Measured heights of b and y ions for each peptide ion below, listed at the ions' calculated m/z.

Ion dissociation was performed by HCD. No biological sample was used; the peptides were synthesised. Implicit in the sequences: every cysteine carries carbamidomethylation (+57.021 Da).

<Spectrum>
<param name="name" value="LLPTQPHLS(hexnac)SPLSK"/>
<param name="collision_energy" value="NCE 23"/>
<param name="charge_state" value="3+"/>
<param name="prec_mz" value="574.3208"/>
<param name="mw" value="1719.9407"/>
<mz>227.175 584.814 648.843 699.367 747.894 804.436 1168.621</mz>
<relInt>24 1 1 2 100 1 2</relInt>
<ion>"b2" "y9²⁺" "y10²⁺" "y11²⁺" "y12²⁺" "y13²⁺" "y9"</ion>
</Spectrum>

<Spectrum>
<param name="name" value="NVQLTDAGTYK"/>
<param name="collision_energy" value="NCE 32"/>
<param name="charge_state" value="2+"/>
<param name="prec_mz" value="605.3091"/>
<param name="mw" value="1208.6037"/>
<mz>147.113 214.119 310.176 342.177 378.182 411.224 455.261 468.245 498.753 539.282 654.309 755.357 868.441 996.500 1095.568</mz>
<relInt>12 64 25 50 6 15 6 34 2 76 40 100 94 78 1</relInt>
<ion>"y1" "b2" "y2" "b3" "y7²⁺" "y3" "b4" "y4" "y9²⁺" "y5" "y6" "y7" "y8" "y9" "y10"</ion>
</Spectrum>

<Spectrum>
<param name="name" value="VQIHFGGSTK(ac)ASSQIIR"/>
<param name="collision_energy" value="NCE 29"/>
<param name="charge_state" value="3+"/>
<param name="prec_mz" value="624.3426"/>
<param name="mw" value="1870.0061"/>
<mz>175.119 228.134 288.203 341.218 401.287 472.780 478.277 529.346 616.378 625.346 703.410 739.389 774.447 826.421 927.468</mz>
<relInt>26 18 14 4 14 4 10 14 35 76 100 10 93 10 32</relInt>
<ion>"y1" "b2" "y2" "b3" "y3" "y8²⁺" "b4" "y4" "y5" "b5" "y6" "b7" "y7" "b8" "b9"</ion>
</Spectrum>

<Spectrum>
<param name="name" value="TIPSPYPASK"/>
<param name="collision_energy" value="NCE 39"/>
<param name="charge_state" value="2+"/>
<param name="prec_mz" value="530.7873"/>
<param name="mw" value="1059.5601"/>
<mz>147.113 215.139 234.145 305.182 331.679 402.235 423.721 565.298 662.351 749.383 846.436</mz>
<relInt>6 5 16 5 10 100 2 13 37 18 10</relInt>
<ion>"y1" "b2" "y2" "y3" "y6²⁺" "y4" "y8²⁺" "y5" "y6" "y7" "y8"</ion>
</Spectrum>

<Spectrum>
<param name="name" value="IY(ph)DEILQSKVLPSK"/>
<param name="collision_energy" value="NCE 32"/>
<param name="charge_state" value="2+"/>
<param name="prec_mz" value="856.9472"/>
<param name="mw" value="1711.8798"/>
<mz>147.113 234.145 331.198 357.121 444.282 472.148 543.350 556.856 601.191 635.310 671.445 678.890 714.275 758.477 800.405 827.359 886.536 955.417 999.620 1042.449 1112.704 1170.544 1241.746 1269.613 1356.773 1382.697 1599.803</mz>
<relInt>9 14 100 30 25 32 7 2 83 3 7 4 29 24 8 10 26 6 45 3 13 3 6 15 10 19 1</relInt>
<ion>"y1" "y2" "y3" "b2" "y4" "b3" "y5" "y10²⁺" "b4" "b10²⁺" "y6" "y12²⁺" "b5" "y7" "y13²⁺" "b6" "y8" "b7" "y9" "b8" "y10" "b9" "y11" "b10" "y12" "b11" "y13"</ion>
</Spectrum>

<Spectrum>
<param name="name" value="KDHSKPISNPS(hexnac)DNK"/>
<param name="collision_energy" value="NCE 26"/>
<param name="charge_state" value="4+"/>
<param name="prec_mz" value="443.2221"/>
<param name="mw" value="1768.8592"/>
<mz>147.113 244.129 261.156 376.183 403.730 447.246 504.267 596.315 1007.527</mz>
<relInt>15 32 100 17 19 25 70 30 77</relInt>
<ion>"y1" "b2" "y2" "y3" "b7²⁺" "b8²⁺" "b9²⁺" "b5" "b9"</ion>
</Spectrum>

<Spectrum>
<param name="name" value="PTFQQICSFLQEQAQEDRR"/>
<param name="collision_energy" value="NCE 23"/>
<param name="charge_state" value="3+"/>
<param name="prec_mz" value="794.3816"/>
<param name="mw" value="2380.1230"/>
<mz>833.884 890.426 954.455 1018.484 1092.019</mz>
<relInt>100 100 50 50 50</relInt>
<ion>"y13²⁺" "y14²⁺" "y15²⁺" "y16²⁺" "y17²⁺"</ion>
</Spectrum>